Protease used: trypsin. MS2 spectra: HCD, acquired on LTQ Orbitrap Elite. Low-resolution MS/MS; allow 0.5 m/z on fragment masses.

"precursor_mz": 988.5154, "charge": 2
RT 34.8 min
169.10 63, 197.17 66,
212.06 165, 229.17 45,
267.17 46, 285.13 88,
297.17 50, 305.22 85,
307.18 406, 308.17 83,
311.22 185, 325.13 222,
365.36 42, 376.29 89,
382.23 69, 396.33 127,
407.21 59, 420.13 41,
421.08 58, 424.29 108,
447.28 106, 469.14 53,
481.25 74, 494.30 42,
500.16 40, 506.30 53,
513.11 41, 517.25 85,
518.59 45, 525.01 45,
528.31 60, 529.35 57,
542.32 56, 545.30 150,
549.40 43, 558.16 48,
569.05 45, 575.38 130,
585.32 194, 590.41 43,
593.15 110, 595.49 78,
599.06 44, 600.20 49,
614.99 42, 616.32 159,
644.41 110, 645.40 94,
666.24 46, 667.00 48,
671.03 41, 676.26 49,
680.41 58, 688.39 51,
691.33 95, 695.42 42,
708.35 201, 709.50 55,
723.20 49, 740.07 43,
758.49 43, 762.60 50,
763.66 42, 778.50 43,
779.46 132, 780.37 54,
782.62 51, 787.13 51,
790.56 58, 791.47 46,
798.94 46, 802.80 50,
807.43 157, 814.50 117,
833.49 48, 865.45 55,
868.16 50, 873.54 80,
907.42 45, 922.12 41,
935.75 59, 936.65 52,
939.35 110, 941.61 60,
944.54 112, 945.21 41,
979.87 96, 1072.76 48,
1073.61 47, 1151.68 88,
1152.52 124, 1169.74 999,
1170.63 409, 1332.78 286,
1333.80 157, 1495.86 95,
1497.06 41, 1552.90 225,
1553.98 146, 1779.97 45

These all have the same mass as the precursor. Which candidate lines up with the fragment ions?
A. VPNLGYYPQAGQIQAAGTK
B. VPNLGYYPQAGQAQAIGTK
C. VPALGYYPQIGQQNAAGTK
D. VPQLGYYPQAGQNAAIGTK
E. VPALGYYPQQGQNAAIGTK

A. Counting the matched b and y ions gives 23 for A, 20 for B, 9 for C, 7 for D and 8 for E.

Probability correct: 99%
Marked peaks:
305.22,y3
376.29,y4
447.28,y5
575.38,y6
688.39,y7
873.54,y9
944.54,y10
1072.76,y11
1169.74,y12
585.32,y12^2
1332.78,y13
667.00,y13^2
1495.86,y14
1552.90,y15
833.49,y16^2
1779.97,y17
939.35,y18^2
197.17,b2
311.22,b3
424.29,b4
481.25,b5
644.41,b6
807.43,b7
1151.68,y12-18
407.21,b4-17
790.56,b7-17
169.10,a2
396.33,a4
616.32,a6
779.46,a7
979.87,parent-18^2
1170.63,y12+i
1333.80,y13+i
1553.98,y15+i